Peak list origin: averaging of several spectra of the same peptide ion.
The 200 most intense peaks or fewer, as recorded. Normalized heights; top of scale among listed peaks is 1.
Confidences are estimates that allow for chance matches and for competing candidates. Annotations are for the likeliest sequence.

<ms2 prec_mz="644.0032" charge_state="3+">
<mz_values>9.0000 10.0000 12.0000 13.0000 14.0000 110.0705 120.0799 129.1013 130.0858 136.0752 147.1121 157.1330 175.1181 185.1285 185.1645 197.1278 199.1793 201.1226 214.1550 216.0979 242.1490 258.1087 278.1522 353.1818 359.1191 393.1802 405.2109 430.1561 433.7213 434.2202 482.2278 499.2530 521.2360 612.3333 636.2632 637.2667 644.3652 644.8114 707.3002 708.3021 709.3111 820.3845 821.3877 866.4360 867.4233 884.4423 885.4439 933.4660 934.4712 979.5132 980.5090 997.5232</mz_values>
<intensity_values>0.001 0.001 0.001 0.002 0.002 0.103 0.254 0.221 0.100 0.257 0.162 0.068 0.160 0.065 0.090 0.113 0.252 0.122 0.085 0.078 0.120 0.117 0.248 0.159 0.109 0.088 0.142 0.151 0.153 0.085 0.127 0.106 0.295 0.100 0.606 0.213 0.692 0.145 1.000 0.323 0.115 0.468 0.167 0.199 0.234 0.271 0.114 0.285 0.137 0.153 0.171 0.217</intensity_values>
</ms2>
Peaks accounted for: 147.11 is y1 +K; 278.15 is y2 +M; 393.18 is y3 +D; 521.24 is y5 +GA; 636.26 is y6 +N(+0.98); 707.30 is y7 +A; 820.38 is y8 +I; 933.47 is y9 +L; 242.15 is b2 +QI; 499.25 is b4 +QE; 612.33 is b5 +I; 884.44 is b8 +NTG; 997.52 is b9 +I; 129.10 is y1-H2O; 130.09 is y1-NH3; 353.18 is b3-NH3; 482.23 is b4-NH3; 866.44 is b8-H2O; 867.42 is b8-NH3; 979.51 is b9-H2O; 980.51 is b9-NH3; 214.16 is a2; 157.13 is IA-CO internal; 185.13 is IA internal; 216.10 is NT internal; 258.11 is QE internal; 359.12 is N(+0.98)GAD internal; 637.27 is y6 13C; 708.30 is y7 13C; 709.31 is y7 13C2; 821.39 is y8 13C; 885.44 is b8 13C; 934.47 is y9 13C
Candidates:
#1 QIQEINTGILIAN(+0.98)GADMK (confidence 99%)
Chemical formula: C82H140N22O29S; Theoretical neutral mass: 1928.9877 Da; Backbone bonds with an ion: 12 of 17; From protein: Bifunctional protein GlmU (glmU, P0ACC7); Location: 164-181; Species: Escherichia coli; Order not shown by the fragments: Q1-I2, Q3-E4, N6-G8, G14-A15

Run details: This sample is of Escherichia coli origin. Fragmentation by HCD.